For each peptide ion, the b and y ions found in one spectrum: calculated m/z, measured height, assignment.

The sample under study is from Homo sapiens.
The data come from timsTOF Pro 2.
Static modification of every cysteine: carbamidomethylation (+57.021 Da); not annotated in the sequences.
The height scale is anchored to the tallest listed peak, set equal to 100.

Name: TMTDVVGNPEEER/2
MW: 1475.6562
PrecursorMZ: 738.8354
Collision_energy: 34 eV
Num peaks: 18
233.0954 24 b2
334.1431 12 b3
433.2041 19 y3
449.1701 21 b4
548.2385 54 b5
562.2467 13 y4
647.3069 31 b6
659.2995 50 y5
704.3284 14 b7
773.3424 47 y6
818.3713 3 b8
830.3639 100 y7
915.4241 15 b9
929.4323 39 y8
1028.5007 17 y9
1143.5277 15 y10
1173.5093 7 b11
1244.5753 18 y11

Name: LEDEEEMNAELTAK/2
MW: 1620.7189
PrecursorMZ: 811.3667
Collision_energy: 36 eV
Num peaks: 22
218.1499 76 y2
243.1339 56 b2
319.1976 42 y3
358.1609 95 b3
432.2816 45 y4
487.2035 77 b4
561.3243 49 y5
616.2460 90 b5
632.3614 70 y6
745.2886 70 b6
746.4043 100 y7
876.3292 37 b7
877.4448 45 y8
990.3721 23 b8
1006.4874 56 y9
1061.4092 19 b9
1135.5299 73 y10
1190.4518 43 b10
1264.5725 48 y11
1303.5359 22 b11
1379.5995 27 y12
1508.6421 30 y13

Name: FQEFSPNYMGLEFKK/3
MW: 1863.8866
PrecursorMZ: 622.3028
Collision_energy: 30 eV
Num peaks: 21
275.2078 65 y2
276.1343 99 b2
361.2158 46 y6++
405.1768 24 b3
422.2762 48 y3
551.3188 12 y4
552.2453 45 b4
565.2892 55 y9++
613.8156 100 y10++
639.2773 11 b5
657.3315 94 y11++
721.4243 90 y6
730.8658 45 y12++
795.3871 88 y13++
850.3730 46 b7
852.4648 74 y7
859.4163 79 y14++
1013.4363 56 b8
1015.5281 18 y8
1129.5710 22 y9
1226.6238 25 y10

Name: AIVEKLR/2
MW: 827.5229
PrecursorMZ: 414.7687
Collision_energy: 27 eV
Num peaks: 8
284.1969 4 b3
288.2030 3 y2
416.2980 11 y3
541.3344 4 b5
545.3406 31 y4
644.4090 100 y5
654.4185 1 b6
757.4930 2 y6

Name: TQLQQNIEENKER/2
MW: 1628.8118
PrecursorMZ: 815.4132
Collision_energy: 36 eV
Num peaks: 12
343.1976 52 b3
471.2562 75 b4
713.3577 34 b6
804.3846 39 y6
826.4418 51 b7
917.4687 80 y7
1031.5116 90 y8
1084.5270 100 b9
1159.5702 39 y9
1287.6288 58 y10
1326.6648 17 b11
1400.7129 61 y11

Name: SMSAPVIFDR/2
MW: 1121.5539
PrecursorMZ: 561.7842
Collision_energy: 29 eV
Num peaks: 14
219.0798 5 b2
290.1459 6 y2
306.1118 10 b3
377.1489 4 b4
437.2143 8 y3
474.2017 4 b5
550.2984 17 y4
573.2701 4 b6
649.3668 8 y5
686.3542 4 b7
746.4196 100 y6
817.4567 20 y7
904.4887 49 y8
1035.5292 3 y9

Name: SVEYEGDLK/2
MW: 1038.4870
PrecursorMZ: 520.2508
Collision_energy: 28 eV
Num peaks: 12
260.1969 23 y2
316.1503 10 b3
375.2238 13 y3
432.2453 14 y4
479.2137 3 b4
561.2878 17 y5
608.2562 6 b5
724.3512 28 y6
780.3046 3 b7
853.3938 100 y7
893.3887 9 b8
952.4622 7 y8

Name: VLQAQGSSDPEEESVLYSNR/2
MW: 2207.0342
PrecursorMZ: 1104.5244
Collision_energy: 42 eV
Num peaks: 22
341.2183 100 b3
376.1939 55 y3
412.2554 57 b4
539.2573 83 y4
540.3140 56 b5
597.3355 44 b6
652.3413 70 y5
684.3675 68 b7
751.4097 49 y6
771.3995 11 b8
838.4418 53 y7
886.4265 54 b9
967.4843 26 y8
983.4792 59 b10
1096.5270 59 y9
1112.5219 96 b11
1322.6223 38 y11
1370.6071 32 b13
1437.6492 77 y12
1556.7075 34 b15
1611.7133 62 y14
1669.7915 11 b16

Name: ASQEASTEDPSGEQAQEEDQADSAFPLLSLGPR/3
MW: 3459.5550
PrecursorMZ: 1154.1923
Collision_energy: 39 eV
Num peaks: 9
272.1717 100 y2
487.2147 31 b5
529.3093 82 y5
804.3370 55 b8
852.5302 14 y8
858.4336 34 y16++
919.3640 34 b9
999.5986 61 y9
1272.6947 49 y12

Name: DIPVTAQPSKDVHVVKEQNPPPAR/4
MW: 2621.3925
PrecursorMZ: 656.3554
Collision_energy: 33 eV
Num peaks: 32
229.1183 37 b2
326.1711 46 b3
343.2088 9 y3
390.2116 42 y7++
425.2395 61 b4
440.2616 51 y4
518.7803 52 y9++
537.3143 50 y5
568.3146 68 y10++
617.8488 71 y11++
651.3573 57 y6
686.3782 41 y12++
725.3828 17 b7
735.9124 48 y13++
744.3963 47 b14++
779.4159 16 y7
793.4259 49 y14++
793.9305 79 b15++
822.4356 20 b8
857.4734 20 y15++
857.9780 53 b16++
908.4584 8 y8
909.4677 33 b9
949.5157 77 y17++
1013.5450 100 y18++
1036.5535 9 y9
1037.5626 18 b10
1049.0636 47 y19++
1099.5874 68 y20++
1135.6218 18 y10
1152.5895 26 b11
1251.6580 43 b12

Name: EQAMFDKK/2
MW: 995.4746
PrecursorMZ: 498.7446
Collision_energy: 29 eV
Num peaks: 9
275.2078 49 y2
329.1456 41 b3
390.2347 62 y3
460.1860 37 b4
537.3031 85 y4
668.3436 75 y5
739.3807 100 y6
850.3763 20 b7
867.4393 38 y7

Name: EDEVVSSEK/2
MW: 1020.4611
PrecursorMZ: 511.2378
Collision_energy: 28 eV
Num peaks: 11
245.0768 13 b2
276.1554 10 y2
363.1874 9 y3
374.1194 7 b3
450.2195 51 y4
473.1878 4 b4
549.2878 100 y5
572.2562 3 b5
648.3563 37 y6
777.3989 15 y7
892.4258 8 y8

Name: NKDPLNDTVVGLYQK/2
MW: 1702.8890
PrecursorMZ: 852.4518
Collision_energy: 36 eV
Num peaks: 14
358.1721 76 b3
438.2347 56 y3
568.3090 60 b5
608.3402 84 y5
682.3519 84 b6
707.4086 49 y6
797.3788 82 b7
907.5247 41 y8
997.4949 35 b9
1022.5517 27 y9
1096.5634 76 b10
1136.5946 100 y10
1266.6688 14 b12
1346.7314 26 y12

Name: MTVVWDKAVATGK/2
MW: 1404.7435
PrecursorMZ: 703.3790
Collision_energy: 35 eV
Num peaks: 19
204.1343 64 y2
233.0954 30 b2
305.1819 32 y3
332.1638 53 b3
376.2191 23 y4
431.2323 59 b4
475.2875 11 y5
546.3246 81 y6
617.3116 25 b5
674.4196 41 y7
789.4465 100 y8
860.4335 11 b7
975.5258 40 y9
1030.5391 48 b9
1074.5942 19 y10
1101.5762 11 b10
1173.6626 11 y11
1202.6238 8 b11
1274.7103 20 y12